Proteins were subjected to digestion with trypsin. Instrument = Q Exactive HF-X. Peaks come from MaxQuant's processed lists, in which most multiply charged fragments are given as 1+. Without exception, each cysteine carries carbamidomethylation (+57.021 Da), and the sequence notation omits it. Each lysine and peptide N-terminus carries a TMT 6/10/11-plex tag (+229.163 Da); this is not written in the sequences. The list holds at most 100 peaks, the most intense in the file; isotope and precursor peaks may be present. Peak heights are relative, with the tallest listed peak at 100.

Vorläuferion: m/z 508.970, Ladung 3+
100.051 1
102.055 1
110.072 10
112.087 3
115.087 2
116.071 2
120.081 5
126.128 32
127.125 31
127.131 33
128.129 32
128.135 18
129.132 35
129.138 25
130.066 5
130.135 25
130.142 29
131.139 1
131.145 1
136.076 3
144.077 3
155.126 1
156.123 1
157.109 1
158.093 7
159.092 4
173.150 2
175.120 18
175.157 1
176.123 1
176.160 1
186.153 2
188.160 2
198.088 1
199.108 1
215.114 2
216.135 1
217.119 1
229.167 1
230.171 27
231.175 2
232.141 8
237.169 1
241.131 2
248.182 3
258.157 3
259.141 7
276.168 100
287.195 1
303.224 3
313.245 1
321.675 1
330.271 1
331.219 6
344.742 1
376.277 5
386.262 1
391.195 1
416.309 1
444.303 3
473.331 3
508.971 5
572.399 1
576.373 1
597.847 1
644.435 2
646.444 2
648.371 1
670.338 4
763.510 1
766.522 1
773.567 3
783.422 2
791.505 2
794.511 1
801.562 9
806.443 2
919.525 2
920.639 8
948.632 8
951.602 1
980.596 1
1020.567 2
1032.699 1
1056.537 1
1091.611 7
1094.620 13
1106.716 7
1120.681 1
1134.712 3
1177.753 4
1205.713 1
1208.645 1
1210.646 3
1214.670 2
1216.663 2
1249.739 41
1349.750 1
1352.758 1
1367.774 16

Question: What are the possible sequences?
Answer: TLKFWDTR (confident)

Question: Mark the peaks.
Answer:
  175.120 y1+
  276.168 y2+
  391.195 y3+
  597.847 y7++
  331.219 b1+
  444.303 b2+
  801.562 b3+
  948.632 b4+
  1134.712 b5+
  1249.739 b6+
  157.109 y1-H2O+
  158.093 y1-NH3+
  258.157 y2-H2O+
  259.141 y2-NH3+
  303.224 a1+
  416.309 a2+
  773.567 a3+
  920.639 a4+
  1106.716 a5+
  508.971 prec+++
  806.443 int(KFWD)
  112.087 immonium R-NH3
  120.081 immonium F
  159.092 immonium W
  230.171 tag ion
  126.128 tag reporter
  127.125 tag reporter
  127.131 tag reporter
  128.129 tag reporter
  128.135 tag reporter
  129.132 tag reporter
  129.138 tag reporter
  130.135 tag reporter
  130.142 tag reporter
  131.139 tag reporter
  131.145 tag reporter
  176.123 y1+ M+1
  231.175 tag ion M+1

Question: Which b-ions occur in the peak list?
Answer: b1, b2, b3, b4, b5 and b6.

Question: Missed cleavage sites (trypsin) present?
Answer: It contains 1, located after K3.

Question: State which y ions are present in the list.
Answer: y1, y2, y3 and y7.